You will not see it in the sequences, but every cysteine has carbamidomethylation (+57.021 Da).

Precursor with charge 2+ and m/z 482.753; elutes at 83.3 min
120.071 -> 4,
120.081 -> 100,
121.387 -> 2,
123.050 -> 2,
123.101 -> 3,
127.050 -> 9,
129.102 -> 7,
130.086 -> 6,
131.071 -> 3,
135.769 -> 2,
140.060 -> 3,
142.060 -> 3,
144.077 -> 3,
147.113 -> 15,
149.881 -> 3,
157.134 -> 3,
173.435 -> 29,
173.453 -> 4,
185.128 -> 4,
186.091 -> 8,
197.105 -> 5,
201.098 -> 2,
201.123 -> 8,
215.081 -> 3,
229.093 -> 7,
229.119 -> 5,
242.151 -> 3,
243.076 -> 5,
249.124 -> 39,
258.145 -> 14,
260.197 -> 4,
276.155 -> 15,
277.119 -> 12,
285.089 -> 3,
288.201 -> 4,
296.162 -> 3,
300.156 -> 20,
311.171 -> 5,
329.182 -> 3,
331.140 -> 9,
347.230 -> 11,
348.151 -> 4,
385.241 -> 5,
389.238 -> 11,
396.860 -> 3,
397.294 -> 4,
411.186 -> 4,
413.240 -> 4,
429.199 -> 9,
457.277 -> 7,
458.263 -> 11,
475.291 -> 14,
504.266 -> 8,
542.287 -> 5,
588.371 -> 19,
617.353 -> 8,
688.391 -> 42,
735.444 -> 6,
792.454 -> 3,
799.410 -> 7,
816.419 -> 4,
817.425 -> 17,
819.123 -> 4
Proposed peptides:
  FEALDIEK (confidence 0.99)
Theoretical neutral mass: 963.4913 Da
Explained intensity: 61%
Bond coverage: 7 of 7
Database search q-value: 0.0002
Measured neutral mass: 963.491 Da
Order not shown by the fragments: none
Peaks accounted for: y1 at 147.113 | y2 at 276.155 | y3 at 389.238 | y4 at 504.266 | y5 at 617.353 | y6 at 688.391 | y7 at 817.425 | b2 at 277.119 | b3 at 348.151 | y1-H2O at 129.102 | y1-NH3 at 130.086 | y2-H2O at 258.145 | y7-H2O at 799.410 | a2 at 249.124 | int(AL-CO) at 157.134 | int(AL) at 185.128 | int(LD-CO) at 201.123 | int(LD) at 229.119 | int(ALD) at 300.156 | int(ALDI) at 413.240 | int(EALD) at 429.199 | imm. F at 120.081

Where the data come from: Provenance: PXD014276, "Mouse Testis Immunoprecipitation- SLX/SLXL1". The sample was prepared from Mus musculus. Recorded for this sample: material: testis lysate; treatment: SLX/SLXL1 antibody immunoprecipitation. The digest was prepared with trypsin. The fragmentation method was HCD.